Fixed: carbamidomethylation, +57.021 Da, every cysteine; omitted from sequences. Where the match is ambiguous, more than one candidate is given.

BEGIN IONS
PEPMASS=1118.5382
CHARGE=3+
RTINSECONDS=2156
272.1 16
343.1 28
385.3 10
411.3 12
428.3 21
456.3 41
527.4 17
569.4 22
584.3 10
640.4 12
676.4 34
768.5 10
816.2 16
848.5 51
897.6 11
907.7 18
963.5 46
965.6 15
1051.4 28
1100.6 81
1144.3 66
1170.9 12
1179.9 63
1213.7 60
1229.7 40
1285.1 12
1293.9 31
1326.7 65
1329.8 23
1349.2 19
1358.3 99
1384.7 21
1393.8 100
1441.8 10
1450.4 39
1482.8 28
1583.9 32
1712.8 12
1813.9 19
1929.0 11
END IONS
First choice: AAEALIAGAEVAGEGDDTETGVLLHDGDALTSER
Estimated confidence: 0.99
Mods: none
Chemical formula: C139H225N39O57
Error: +0.6 ppm
Matched intensity: 65%
Backbone bonds with an ion: 20 of 33
Measured neutral mass: 3352.593 Da
Residues whose order the peaks leave open: A1-E3, G8-A9, G13-E14, G15-D17, G21-V22, G27-D28, A29-R34
Fragment annotation: {"676.4": "y6", "848.5": "y8", "963.5": "y9", "1100.6": "y10", "1213.7": "y11", "1326.7": "y12", "1482.8": "y14", "1583.9": "y15", "1712.8": "y16", "1813.9": "y17", "907.7": "y17++", "1051.4": "y20++", "1144.3": "y22++", "1179.9": "y23++", "1293.9": "y25++", "272.1": "b3", "343.1": "b4", "456.3": "b5", "569.4": "b6", "640.4": "b7", "768.5": "b9", "897.6": "b10", "428.3": "a5", "1170.9": "y23-H2O++ or y23-NH3++", "1929.0": "y18 or b21"}

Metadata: Sample details: run type: fraction series; organism: Candidatus Nanohaloarchaeum antarcticus with Halorubrum lacusprofundi (enrichment co-culture); material: cells (whole cell protein extract); extract: SDS-PAGE gel slice, in-gel trypsin digest; fraction: gel slice 52-95 kDa. Proteolytic enzyme: trypsin. Which instrument? Orbitrap Fusion Lumos. Fragment masses are of low resolution, good to about 0.5 m/z.